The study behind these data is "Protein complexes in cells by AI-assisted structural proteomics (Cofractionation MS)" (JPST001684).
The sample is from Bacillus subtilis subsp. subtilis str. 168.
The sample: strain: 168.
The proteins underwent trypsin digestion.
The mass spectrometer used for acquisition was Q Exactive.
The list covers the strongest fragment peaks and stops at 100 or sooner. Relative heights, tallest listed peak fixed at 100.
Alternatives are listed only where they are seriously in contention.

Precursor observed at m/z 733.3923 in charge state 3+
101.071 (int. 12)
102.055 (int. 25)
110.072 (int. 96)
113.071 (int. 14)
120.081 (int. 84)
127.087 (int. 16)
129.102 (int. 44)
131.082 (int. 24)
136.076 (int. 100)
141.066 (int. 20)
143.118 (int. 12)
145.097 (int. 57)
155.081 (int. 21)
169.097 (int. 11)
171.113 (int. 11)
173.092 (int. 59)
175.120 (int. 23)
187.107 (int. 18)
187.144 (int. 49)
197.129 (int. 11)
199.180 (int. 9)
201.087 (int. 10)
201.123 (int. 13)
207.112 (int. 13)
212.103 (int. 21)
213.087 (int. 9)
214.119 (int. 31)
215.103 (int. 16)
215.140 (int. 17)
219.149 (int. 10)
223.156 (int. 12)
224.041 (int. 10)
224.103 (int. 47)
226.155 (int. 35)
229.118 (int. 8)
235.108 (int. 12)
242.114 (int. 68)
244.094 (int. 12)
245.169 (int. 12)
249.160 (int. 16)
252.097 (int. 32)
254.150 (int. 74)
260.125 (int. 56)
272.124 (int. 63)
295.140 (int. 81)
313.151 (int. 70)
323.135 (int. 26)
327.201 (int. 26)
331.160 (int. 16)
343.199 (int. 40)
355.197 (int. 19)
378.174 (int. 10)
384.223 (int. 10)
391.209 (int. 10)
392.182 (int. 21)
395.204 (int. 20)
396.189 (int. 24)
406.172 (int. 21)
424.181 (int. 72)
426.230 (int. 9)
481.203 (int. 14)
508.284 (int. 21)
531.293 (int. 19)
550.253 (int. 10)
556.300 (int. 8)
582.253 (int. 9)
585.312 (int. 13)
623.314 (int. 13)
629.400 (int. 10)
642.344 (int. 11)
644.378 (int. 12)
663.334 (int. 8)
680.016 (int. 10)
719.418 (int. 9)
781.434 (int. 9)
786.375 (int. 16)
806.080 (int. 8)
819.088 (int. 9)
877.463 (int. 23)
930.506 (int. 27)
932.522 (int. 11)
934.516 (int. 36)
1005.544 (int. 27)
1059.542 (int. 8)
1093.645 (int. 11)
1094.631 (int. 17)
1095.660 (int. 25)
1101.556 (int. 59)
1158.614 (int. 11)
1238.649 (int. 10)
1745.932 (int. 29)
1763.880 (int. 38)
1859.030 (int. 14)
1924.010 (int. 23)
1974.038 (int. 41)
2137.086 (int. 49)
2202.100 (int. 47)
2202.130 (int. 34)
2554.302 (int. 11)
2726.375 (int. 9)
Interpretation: VNYALEGSIFVAGSAIQW[Trp->Kynurenin]LR - very low, 30%
Observed mass: 2197.155 Da
Fragment annotation: y_1 175.120; y_5 719.418; y_8 934.516; y_9 1005.544; b_2 214.119; Q immonium 101.071; E immonium 102.055; F immonium 120.081; Y immonium 136.076